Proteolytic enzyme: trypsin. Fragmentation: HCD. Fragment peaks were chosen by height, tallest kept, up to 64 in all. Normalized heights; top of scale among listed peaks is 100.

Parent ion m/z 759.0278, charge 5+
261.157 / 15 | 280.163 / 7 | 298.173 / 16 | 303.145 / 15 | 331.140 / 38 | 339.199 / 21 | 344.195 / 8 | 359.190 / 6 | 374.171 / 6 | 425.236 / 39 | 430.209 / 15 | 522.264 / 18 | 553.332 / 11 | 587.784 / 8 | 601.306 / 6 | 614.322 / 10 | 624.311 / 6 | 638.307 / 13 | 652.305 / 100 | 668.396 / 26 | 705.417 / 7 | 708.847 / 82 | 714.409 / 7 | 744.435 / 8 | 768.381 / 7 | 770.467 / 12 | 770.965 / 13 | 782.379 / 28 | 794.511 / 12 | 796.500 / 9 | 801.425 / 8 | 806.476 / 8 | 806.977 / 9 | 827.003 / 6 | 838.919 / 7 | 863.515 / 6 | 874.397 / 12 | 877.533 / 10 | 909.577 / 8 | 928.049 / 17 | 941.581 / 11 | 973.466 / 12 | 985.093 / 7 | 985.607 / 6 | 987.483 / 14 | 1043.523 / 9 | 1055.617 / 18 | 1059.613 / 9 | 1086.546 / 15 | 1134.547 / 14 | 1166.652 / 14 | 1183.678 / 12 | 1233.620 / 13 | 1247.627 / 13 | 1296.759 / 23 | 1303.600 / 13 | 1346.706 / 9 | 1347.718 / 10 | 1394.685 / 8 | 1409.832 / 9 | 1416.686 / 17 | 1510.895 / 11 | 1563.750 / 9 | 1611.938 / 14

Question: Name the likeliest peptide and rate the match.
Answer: [Carbamidomethyl]-IC[Carbamidomethyl]VGESLARMELFLFLTTILQNFKLKPLVDPK - 0.85; alternatively something unlisted - 0.15

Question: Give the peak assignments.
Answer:
261.16 → internal LF
303.15 → a(2)
331.14 → b(2)
359.19 → y(3)
374.17 → internal MEL
425.24 → internal PLVD
430.21 → b(3)
522.26 → b(9)^2
553.33 → y(5)-18
587.78 → b(10)^2
652.31 → b(11)^2
668.40 → y(6)
708.85 → b(12)^2
770.47 → y(13)^2
770.97 → y(13)^2 isotope
782.38 → b(13)^2
827.00 → y(14)^2
838.92 → b(14)^2
877.53 → y(15)^2
909.58 → y(8)
928.05 → y(16)^2
1043.52 → b(9)
1303.60 → b(11)
1416.69 → b(12)
1563.75 → b(13)

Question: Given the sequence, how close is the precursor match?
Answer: Expected m/z 759.0259; deviation +2.6 ppm.

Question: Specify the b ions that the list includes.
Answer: b2, b3, b9, b10, b11, b12, b13 and b14.

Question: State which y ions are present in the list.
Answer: y3, y6, y8, y13, y14, y15 and y16.

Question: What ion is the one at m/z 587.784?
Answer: m/z 587.784 is identified as b(10)^2, representing the first 10 residues (ICVGESLARM), charge 2+.